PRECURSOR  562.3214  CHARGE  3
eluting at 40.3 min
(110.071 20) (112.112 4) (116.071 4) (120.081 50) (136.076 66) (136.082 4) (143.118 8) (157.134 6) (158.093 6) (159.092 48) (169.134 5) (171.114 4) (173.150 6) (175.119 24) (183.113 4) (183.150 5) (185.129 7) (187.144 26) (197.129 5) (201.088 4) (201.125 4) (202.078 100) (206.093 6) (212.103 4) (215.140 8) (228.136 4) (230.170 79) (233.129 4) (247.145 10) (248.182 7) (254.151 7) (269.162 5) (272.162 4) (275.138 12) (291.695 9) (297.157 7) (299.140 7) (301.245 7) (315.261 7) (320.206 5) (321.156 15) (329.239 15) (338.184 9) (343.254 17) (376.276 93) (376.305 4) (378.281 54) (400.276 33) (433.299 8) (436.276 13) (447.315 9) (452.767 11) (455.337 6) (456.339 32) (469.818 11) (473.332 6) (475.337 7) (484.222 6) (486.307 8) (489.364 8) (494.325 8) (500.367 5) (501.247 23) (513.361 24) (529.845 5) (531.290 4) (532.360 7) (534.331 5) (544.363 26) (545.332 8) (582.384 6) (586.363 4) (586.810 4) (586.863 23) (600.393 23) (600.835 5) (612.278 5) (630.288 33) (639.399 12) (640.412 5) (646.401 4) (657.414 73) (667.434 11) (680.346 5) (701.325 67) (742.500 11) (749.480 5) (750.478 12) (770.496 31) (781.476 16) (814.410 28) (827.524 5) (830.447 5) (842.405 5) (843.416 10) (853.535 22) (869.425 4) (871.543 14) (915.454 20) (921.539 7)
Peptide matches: {"[TMT6plex]-VALSGLTLAEYYR": "almost certain, 99%"}
Modifications: a TMT 6/10/11-plex tag on the N-terminus | Formula: C75[13C]4H126N17[15N]O22 | Calculated mass: 1683.9399 Da | Mass error: +1.5 ppm | Bond coverage: 12 of 12 | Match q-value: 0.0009 | Order taken from the database: none
Annotated peaks: y(1)+ +R = 175.119; y(2)+ +Y = 338.184; y(3)+ +Y = 501.247; y(4)+ +E = 630.288; y(5)+ +A = 701.325; y(6)+ +L = 814.410; y(7)+ +T = 915.454; b(1)+ +[TMT6plex]-V = 329.239; b(2)+ +A = 400.276; b(3)+ +L = 513.361; b(4)+ +S = 600.393; b(5)+ +G = 657.414; b(6)+ +L = 770.496; b(7)+ +T = 871.543; y(1)-NH3+ = 158.093; y(2)-NH3+ = 321.156; y(3)-NH3+ = 484.222; y(4)-H2O+ = 612.278; b(4)-H2O+ = 582.384; b(5)-H2O+ = 639.399; b(7)-H2O+ = 853.535; a(1)+ = 301.245; a(6)+ = 742.500; internal ALS-H2O = 254.151; internal ALS = 272.162; immonium Y = 136.076; tag ion = 230.170

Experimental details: Sampled organism(s): Chryseobacterium sp. P567. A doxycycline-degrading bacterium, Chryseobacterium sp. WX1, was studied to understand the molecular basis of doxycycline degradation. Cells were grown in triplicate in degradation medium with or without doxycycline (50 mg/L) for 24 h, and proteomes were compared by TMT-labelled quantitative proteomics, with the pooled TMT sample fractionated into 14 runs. The sample: strain: WX1; material: cells; time: 24 h; medium: doxycycline degradation medium. Proteolytic enzyme: trypsin. Acquired on Orbitrap Exploris 480 with HCD.